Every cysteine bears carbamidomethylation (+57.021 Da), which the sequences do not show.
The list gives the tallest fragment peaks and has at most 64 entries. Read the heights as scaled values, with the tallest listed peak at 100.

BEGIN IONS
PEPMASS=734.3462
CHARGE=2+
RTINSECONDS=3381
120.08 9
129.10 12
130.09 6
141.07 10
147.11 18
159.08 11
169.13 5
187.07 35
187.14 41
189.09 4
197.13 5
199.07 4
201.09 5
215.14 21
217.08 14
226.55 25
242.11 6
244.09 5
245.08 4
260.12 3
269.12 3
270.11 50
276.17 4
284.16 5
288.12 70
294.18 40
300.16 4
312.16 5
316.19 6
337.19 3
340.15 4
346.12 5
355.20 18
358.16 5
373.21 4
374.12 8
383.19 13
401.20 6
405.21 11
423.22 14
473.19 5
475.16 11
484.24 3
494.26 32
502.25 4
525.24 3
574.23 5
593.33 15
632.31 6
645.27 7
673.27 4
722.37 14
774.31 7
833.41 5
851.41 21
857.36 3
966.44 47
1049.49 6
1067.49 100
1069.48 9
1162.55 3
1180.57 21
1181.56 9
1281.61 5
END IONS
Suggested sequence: ADTLTDEEVAEFK - 0.99
Modified residues: none
Molecular formula: C63H98N14O26
Mass error: +0.1 ppm
Share of listed intensity explained: 85%
Cleavages seen: 11 of 12
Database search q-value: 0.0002
Measured neutral mass: 1466.678 Da
Residues whose order the peaks leave open: A1-D2
Fragment annotation:
147.11,y1
294.18,y2
423.22,y3
494.26,y4
593.33,y5
722.37,y6
851.41,y7
966.44,y8
1067.49,y9
1180.57,y10
1281.61,y11
187.07,b2
288.12,b3
401.20,b4
502.25,b5
129.10,y1-18
130.09,y1-17
276.17,y2-18
405.21,y3-18
833.41,y7-18
1049.49,y9-18
525.24,y9-18^2+
632.31,y11-18^2+
270.11,b3-18
383.19,b4-18
484.24,b5-18
857.36,b8-18
159.08,a2
260.12,a3
373.21,a4
187.14,int(TL-28)
189.09,int(DT-28)
197.13,int(TL-18)
199.07,int(DT-18)
201.09,int(AE)
215.14,int(TL)
217.08,int(DT)
245.08,int(DE)
300.16,int(EVA)
316.19,int(TLT)
340.15,int(EEV-18)
346.12,int(TDE)
358.16,int(EEV)
374.12,int(DEE)
473.19,int(DEEV)
475.16,int(TDEE)
120.08,imm. F

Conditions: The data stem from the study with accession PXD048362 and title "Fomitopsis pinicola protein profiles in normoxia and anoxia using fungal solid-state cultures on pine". Species: Fomitopsis pinicola. Protease: trypsin. Spectra from Orbitrap Exploris 480.